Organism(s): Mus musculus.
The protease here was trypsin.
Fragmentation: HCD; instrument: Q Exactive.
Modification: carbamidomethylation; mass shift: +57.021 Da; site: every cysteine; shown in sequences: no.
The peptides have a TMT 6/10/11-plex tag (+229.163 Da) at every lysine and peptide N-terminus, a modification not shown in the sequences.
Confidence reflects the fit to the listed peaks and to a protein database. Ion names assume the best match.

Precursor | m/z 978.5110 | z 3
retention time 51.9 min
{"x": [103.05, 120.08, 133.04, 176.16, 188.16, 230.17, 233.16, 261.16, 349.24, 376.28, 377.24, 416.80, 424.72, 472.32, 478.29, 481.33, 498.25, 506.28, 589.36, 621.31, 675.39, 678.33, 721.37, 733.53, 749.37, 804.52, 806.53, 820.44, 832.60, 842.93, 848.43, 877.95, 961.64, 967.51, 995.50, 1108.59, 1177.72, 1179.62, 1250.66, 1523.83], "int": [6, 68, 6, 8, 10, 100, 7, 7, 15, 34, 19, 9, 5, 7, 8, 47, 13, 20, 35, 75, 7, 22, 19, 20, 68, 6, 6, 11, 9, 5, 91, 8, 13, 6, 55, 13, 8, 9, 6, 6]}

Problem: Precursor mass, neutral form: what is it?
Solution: With 1.00728 as the proton mass, (m/z − 1.00728) × 3 = 2932.511 Da.

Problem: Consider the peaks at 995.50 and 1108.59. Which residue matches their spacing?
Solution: gap=113.09; residue=leucine or isoleucine (L/I); residue mass=113.08

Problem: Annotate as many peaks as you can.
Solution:
* 230.17 = tag ion
* 848.43 = b6
* 621.31 = b3
* 749.37 = b5
* 120.08 = F immonium
* 995.50 = b7
* 481.33 = y4++
* 589.36 = y6++
* 376.28 = y1
* 678.33 = b4
* 733.53 = y2
* 506.28 = b2
* 721.37 = a5
* 377.24 = b1
* 349.24 = a1
* 961.64 = y4
* 1108.59 = b8
* 820.44 = a6
* 416.80 = y3++
* 832.60 = y3
* 1179.62 = b9
* 478.29 = a2
* 1177.72 = y6
* 877.95 = y12++
* 233.16 = int FL-CO
* 261.16 = int FL
* 675.39 = y8++
* 472.32 = y4-H2O++
* 967.51 = a7
* 1523.83 = y10
* 133.04 = C(cam) immonium
* 1250.66 = b10

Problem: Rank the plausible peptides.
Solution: FEDGAVFLAACSSGDTDEVKK [firm]

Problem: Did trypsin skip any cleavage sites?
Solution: 1, on the C-terminal side of K20.

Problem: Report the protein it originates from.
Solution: Protein phosphatase 1 regulatory subunit 12B (Ppp1r12b, Q8BG95), residues 56 to 76.

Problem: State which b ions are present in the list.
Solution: b1, b2, b3, b4, b5, b6, b7, b8, b9 and b10.